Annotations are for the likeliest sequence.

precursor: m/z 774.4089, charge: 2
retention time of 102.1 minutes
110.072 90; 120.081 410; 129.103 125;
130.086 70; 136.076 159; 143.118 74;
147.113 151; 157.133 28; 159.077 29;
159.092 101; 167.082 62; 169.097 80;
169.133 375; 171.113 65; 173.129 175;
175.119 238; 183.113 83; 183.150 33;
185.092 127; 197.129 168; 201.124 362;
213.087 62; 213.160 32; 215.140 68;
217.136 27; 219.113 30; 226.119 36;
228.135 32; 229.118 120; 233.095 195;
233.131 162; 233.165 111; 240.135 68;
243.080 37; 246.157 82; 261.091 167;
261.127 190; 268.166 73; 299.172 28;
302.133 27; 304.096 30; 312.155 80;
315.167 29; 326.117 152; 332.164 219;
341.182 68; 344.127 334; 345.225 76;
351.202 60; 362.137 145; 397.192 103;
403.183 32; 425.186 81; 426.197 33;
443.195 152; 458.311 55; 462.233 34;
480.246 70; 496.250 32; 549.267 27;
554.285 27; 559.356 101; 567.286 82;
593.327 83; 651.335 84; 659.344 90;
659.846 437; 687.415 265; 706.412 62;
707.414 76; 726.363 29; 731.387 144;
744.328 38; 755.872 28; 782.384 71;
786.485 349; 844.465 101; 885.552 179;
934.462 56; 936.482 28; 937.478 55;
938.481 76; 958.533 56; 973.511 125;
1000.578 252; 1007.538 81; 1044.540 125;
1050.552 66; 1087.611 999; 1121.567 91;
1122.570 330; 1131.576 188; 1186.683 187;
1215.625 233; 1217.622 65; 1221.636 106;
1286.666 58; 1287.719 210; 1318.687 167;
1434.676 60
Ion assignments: 175.119 y1, 246.157 y2, 345.225 y3, 458.311 y4, 559.356 y5, 687.415 y6, 786.485 y7, 885.552 y8, 1000.578 y9, 1087.611 y10, 1186.683 y11, 1287.719 y12, 261.091 b2, 362.137 b3, 243.080 b2-H2O, 344.127 b3-H2O, 443.195 b4-H2O, 744.328 b7-H2O, 233.095 a2, 302.133 internal VSD, 332.164 internal MTV, 403.183 internal TVSD
Best hit: EMTVSDVVQTLVAR, 99%
Modified residues: none
Precursor error: +0.5 ppm
Backbone bonds with an ion: 12 of 13
Measured neutral mass: 1546.803 Da
Apparently also in the isolation window: EVPVDNWLIEGFK (2+, m/z 773.40): 147.113 y1, 229.118 b2, 351.202 y3, 480.246 y4, 593.327 y5, 706.412 y6, 1121.567 y9

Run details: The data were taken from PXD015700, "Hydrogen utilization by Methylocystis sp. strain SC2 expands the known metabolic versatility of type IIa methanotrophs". Sample organism: Methylocystis hydrogenophila. Recorded for this sample: strain: SC2; material: cells. The protein sample was treated with trypsin for digestion. The instrument was Q Exactive.